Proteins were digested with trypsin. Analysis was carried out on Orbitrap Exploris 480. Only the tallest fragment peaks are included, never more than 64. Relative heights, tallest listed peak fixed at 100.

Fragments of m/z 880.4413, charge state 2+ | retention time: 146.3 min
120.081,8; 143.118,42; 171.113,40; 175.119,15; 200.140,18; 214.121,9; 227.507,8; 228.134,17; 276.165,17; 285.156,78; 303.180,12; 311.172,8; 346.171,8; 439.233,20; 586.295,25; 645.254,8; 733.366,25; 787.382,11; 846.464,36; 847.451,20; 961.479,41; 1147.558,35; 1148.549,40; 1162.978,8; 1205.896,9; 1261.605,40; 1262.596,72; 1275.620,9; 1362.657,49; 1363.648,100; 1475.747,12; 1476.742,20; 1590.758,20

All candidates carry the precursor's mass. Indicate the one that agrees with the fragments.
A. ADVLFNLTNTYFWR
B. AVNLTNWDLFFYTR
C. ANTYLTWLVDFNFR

B, peptide AVNLTNWDLFFYTR. Count of matched b and y ions: 1 for A, 13 for B and 1 for C.

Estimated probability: 0.99
Matched peaks:
  285.156 b_3
  1362.657 y_10
  143.118 a_2
  961.479 y_7
  171.113 b_2
  1261.605 y_9
  846.464 y_6
  1147.558 y_8
  733.366 y_5
  586.295 y_4
  1476.742 y_11 iso1
  439.233 y_3
  200.140 NL-CO internal
  228.134 NL internal
  276.165 y_2
  175.119 y_1
  1475.747 y_11
  214.121 VN internal
  120.081 imm(F)